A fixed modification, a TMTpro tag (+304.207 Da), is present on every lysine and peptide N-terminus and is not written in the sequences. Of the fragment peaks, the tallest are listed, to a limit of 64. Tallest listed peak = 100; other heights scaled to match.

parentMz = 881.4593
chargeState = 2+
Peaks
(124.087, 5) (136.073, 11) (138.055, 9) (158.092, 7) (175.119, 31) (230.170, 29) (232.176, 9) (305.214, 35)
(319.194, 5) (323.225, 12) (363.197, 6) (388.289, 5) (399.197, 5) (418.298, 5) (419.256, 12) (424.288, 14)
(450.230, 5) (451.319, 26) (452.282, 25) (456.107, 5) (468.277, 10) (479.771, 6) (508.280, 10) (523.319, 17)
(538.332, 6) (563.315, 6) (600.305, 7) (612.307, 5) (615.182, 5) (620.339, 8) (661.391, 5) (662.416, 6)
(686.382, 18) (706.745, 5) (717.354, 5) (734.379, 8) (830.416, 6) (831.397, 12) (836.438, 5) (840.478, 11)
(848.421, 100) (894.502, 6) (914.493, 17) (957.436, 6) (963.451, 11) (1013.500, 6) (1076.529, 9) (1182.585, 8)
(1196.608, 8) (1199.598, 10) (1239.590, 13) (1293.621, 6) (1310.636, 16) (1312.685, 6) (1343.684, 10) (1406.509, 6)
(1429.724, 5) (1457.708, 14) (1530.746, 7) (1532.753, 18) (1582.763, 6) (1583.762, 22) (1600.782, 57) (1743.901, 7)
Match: FAYLN[Deamidated]NNGISSTR
Conf.: near certain
Modifications: deamidation on N5 | Molecular formula: C71[13C]7H121N19[15N]2O25 | Theoretical neutral mass: 1760.9018 Da | Mass error: +1.3 ppm | Explained intensity: 50% | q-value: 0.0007 | Source protein: C-type lectin domain family 2 member D (Clec2d, Q91V08) | Residues the ladder does not order: S11-T12
Peak assignments:
y1: 175.12
y3: 363.20
y4: 450.23
y5: 563.32
y6: 620.34
y7: 734.38
y8: 848.42
y9: 963.45
y10: 1076.53
y11: 1239.59
y12: 1310.64
b1: 452.28
b2: 523.32
b3: 686.38
b5: 914.49
b8: 1199.60
b9: 1312.69
y1-NH3: 158.09
y7-NH3: 717.35
y8-H2O: 830.42
y8-NH3: 831.40
a1: 424.29
internal NNGI: 399.20
imm. Y: 136.07
intact tag: 305.21

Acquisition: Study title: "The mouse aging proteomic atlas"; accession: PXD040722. Sample species: Mus musculus. Sample details: strain: C57BL/6J; genotype: wild type; mixed in run: ages 6, 15, 24 and 30 months. Digestion enzyme: trypsin. Data were collected on Orbitrap Fusion Lumos.